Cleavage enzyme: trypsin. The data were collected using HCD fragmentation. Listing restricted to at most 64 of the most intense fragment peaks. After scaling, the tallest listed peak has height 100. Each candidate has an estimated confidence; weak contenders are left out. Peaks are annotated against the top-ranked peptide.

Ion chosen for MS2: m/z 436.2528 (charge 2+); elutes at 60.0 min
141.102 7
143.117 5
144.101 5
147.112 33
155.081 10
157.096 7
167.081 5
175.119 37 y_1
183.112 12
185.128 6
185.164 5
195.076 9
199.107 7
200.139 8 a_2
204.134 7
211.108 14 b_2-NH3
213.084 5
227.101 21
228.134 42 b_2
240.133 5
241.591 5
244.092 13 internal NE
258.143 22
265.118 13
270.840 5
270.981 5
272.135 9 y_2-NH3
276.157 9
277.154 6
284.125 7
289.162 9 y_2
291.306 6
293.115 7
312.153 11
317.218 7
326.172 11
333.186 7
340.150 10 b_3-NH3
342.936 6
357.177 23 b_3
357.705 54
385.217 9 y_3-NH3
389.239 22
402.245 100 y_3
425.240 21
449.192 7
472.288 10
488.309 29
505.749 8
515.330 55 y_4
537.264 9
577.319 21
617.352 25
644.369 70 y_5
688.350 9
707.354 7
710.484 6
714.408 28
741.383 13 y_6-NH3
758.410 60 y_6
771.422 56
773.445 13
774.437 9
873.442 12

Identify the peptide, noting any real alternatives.
LNEILNR [very high]